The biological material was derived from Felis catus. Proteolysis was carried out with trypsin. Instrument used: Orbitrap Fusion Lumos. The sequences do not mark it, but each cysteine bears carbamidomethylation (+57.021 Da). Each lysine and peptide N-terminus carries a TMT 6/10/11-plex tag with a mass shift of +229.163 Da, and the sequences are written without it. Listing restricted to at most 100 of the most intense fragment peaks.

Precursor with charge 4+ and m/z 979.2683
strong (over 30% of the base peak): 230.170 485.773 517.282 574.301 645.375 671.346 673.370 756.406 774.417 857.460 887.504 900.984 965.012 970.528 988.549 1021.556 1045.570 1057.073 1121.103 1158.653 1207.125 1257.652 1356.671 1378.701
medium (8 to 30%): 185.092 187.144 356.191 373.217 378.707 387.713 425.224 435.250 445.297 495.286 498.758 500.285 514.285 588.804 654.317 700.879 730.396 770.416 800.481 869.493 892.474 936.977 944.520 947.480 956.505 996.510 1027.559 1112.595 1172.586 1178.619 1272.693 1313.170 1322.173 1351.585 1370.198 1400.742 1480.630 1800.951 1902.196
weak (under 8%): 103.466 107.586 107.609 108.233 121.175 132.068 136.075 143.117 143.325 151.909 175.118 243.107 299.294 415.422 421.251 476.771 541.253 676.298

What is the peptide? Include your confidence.
1) ATDGVTLTGINQTGDQALQSKPSSDLSVPSNPTR (confident, 99%)

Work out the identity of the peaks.
175.118	y1
185.092	int(PS)
230.170	whole tag
243.107	int(NQ)
356.191	y3-17
373.217	y3
445.297	int(SK)
485.773	y9^2
517.282	b3
574.301	b4
645.375	a5
654.317	y6-17
671.346	y6
673.370	b5
756.406	b6-18
770.416	y7
774.417	b6
869.493	b7-18
887.504	b7
892.474	y15-17^2
900.984	y15^2
956.505	y16-17^2
965.012	y16^2
970.528	y9
988.549	b8
1021.556	y17^2
1027.559	b9-18
1045.570	b9
1057.073	y18^2
1112.595	y19-17^2
1121.103	y19^2
1158.653	b10
1172.586	y11
1178.619	y20^2
1207.125	y21^2
1257.652	y22^2
1272.693	b11
1313.170	y23-17^2
1356.671	y13
1370.198	y24-17^2
1378.701	y24^2
1400.742	b12
1800.951	y15